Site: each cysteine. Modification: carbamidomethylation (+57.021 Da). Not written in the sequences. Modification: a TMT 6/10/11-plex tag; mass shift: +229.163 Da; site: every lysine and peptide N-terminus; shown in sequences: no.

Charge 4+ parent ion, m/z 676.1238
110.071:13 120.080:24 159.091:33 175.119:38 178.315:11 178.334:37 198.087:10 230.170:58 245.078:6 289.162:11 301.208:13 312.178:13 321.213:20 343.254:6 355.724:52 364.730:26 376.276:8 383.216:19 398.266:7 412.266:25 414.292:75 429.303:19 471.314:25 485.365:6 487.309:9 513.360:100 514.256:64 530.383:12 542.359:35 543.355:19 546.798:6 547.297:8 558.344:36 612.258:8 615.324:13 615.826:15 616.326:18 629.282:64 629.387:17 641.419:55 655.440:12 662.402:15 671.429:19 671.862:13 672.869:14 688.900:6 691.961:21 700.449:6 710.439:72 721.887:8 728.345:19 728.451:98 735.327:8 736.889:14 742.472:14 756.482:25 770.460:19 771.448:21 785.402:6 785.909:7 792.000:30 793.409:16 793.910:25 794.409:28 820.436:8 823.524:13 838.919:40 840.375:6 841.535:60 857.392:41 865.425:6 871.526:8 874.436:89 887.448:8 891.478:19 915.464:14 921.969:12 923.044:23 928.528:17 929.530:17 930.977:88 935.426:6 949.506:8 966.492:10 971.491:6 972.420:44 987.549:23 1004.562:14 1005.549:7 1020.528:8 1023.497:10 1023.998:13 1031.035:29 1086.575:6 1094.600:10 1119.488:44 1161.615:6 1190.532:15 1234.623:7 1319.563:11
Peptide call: ALVQSLLAKEAFDEVDMAHR (prob. 0.99)
PTMs: only the fixed ones; Monoisotopic mass: 2700.4675 Da; Mass error: -0.5 ppm; Matched intensity: 63%; Bond coverage: 19 of 19; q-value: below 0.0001; From protein: ADP-ribosylhydrolase ARH3 (ADPRS, Q9NX46); Position in protein: 84-103; Taxon: Homo sapiens
Assigned peaks: H immonium 110.071 | F immonium 120.080 | y_1 175.119 | tag ion 230.170 | internal DE 245.078 | b_1 301.208 | y_2 312.178 | y_3 383.216 | b_2 414.292 | internal AK 429.303 | a_3 485.365 | internal KE 487.309 | b_3 513.360 | y_4 514.256 | internal AKE 558.344 | y_5-NH3 612.258 | y_5 629.282 | b_4 641.419 | internal LAKE 671.429 | prec-NH3++++ 671.862 | b_9++ 691.961 | b_5-H2O 710.439 | y_6 728.345 | b_5 728.451 | b_10++ 756.482 | b_11++ 792.000 | b_6-H2O 823.524 | y_12++ 838.919 | y_7-NH3 840.375 | b_6 841.535 | y_7 857.392 | y_13-H2O++ 865.425 | y_13++ 874.436 | y_14-H2O++ 921.969 | b_13++ 923.044 | y_14++ 930.977 | y_8 972.420 | y_16++ 1031.035 | y_9 1119.488 | y_10 1190.532 | y_11 1319.563

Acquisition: The analysed material came from Homo sapiens. Recorded for this sample: material: cultured cells. enzyme=trypsin. Spectra were acquired by HCD fragmentation; the instrument was Orbitrap Fusion Lumos.